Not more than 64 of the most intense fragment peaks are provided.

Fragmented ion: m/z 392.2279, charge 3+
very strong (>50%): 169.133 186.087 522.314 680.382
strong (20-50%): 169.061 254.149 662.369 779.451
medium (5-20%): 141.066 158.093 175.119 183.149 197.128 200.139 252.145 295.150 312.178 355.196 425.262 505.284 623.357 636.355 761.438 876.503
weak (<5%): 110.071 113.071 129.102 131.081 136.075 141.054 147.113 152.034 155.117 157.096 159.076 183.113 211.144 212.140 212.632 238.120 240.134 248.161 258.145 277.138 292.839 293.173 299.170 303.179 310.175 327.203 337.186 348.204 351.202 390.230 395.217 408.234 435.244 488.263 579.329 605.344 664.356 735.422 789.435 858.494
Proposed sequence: ANLPVGTPIHR (prob. 0.99)
Modifications: none
Monoisotopic mass: 1173.6618 Da
Precursor mass error: +0.0 ppm
Matched intensity: 91%
Bond coverage: 9 of 10
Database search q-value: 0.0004
Precursor neutral mass: 1173.662 Da
Peaks accounted for: 680.382 (y6); 522.314 (y4); 186.087 (b2); 169.133 (internal-PV-CO); 779.451 (y7); 169.061 (b2-NH3); 254.149 (internal-PVG); 662.369 (y6-H2O); 175.119 (y1); 141.066 (internal-GT-H2O); 876.503 (y8); 312.178 (y2); 197.128 (internal-PV); 761.438 (y7-H2O); 425.262 (y3); 295.150 (y2-NH3); 505.284 (y4-NH3); 158.093 (a2); 183.149 (internal-LP-CO); 623.357 (y5); 355.196 (internal-PVGT); 110.071 (imm(H)); 858.494 (y8-H2O); 211.144 (internal-LP); 299.170 (b3); 292.839 (y8³⁺); 303.179 (y5-H2O²⁺); 131.081 (internal-GT-CO); 390.230 (y7²⁺); 159.076 (internal-GT); 258.145 (internal-VGT); 157.096 (internal-VG); 129.102 (internal-VG-CO); 408.234 (y3-NH3); 348.204 (internal-PIH); 605.344 (y5-H2O); 240.134 (internal-VGT-H2O)

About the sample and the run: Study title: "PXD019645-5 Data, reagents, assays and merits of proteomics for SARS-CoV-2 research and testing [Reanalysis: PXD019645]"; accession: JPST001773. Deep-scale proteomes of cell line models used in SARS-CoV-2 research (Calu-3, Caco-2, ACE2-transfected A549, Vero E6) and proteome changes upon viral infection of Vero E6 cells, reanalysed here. Proteins were cut into peptides with trypsin. Spectra were acquired on Orbitrap Fusion Lumos.